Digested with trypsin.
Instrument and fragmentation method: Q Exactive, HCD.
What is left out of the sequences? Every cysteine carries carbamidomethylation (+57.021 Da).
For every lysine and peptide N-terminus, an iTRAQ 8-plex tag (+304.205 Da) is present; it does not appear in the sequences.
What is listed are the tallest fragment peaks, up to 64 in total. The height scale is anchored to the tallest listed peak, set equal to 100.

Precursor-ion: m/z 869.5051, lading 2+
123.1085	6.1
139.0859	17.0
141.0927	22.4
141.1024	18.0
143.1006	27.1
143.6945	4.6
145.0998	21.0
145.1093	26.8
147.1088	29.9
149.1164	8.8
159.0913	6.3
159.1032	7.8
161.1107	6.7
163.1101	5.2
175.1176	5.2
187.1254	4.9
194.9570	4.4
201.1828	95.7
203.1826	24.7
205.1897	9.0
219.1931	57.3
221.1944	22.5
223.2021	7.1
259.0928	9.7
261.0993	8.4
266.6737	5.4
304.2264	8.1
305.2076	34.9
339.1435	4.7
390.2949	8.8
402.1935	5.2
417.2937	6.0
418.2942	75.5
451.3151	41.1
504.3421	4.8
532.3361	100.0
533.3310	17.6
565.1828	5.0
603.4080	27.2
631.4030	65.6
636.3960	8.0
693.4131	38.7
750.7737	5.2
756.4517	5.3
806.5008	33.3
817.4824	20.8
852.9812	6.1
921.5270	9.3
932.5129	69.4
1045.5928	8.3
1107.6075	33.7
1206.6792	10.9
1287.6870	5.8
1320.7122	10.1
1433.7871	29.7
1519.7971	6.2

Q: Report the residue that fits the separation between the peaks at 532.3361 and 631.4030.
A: gap=99.0669; residue=valine (V); residue mass=99.0684

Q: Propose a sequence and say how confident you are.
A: LNVWDIGGQK
Estimated confidence: 99%
Other candidates: -

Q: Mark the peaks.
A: 159.0913 W immonium; 390.2949 a1; 418.2942 b1; 451.3151 y1; 504.3421 a2; 532.3361 b2; 603.4080 a3; 631.4030 b3; 636.3960 y3; 693.4131 y4; 806.5008 y5; 817.4824 b4; 921.5270 y6; 932.5129 b5; 1045.5928 b6; 1107.6075 y7; 1206.6792 y8; 1287.6870 b9; 1320.7122 y9

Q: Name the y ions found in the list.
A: y1, y3, y4, y5, y6, y7, y8 and y9.

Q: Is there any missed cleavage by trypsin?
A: Missed sites: 0.